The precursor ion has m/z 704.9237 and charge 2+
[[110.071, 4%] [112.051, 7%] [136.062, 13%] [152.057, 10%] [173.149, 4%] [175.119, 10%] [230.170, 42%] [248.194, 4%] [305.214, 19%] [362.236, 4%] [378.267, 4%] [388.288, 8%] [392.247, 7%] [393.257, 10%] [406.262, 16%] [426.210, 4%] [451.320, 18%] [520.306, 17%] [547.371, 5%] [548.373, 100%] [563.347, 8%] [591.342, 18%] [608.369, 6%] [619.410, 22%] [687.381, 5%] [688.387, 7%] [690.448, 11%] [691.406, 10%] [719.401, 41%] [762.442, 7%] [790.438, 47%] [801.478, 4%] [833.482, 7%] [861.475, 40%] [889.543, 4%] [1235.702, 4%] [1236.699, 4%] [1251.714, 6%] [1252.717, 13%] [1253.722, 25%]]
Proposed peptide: (+304.21)-TNAQAAPK(+304.21), secure
Modifications: a TMTpro tag on the N-terminus and a TMTpro tag on K8 | Molecular formula: C49[13C]14H107N13[15N]4O18 | Monoisotopic mass: 1407.8331 Da | Error: -0.2 ppm | Bond coverage: 7 of 7 | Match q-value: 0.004 | Source protein: Microtubule-associated protein 1S (MAP1S, Q66K74) | Taxon: Homo sapiens | Precursor neutral mass: 1407.833 Da | Residues whose order the peaks leave open: none
Assignments: tag ion at 305.214; a1+ at 378.267; b1+ at 406.262; y1+ at 451.320; b2+ at 520.306; y2+ at 548.373; a3+ at 563.347; b3+ at 591.342; y3+ at 619.410; y4+ at 690.448; a4+ at 691.406; b4+ at 719.401; a5+ at 762.442; b5+ at 790.438; y5-NH3+ at 801.478; a6+ at 833.482; b6+ at 861.475; y6+ at 889.543

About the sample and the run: The sample was sourced from Homo sapiens. Proteins were cut into peptides with trypsin. Spectra were acquired by HCD fragmentation; the instrument was Orbitrap Exploris 480.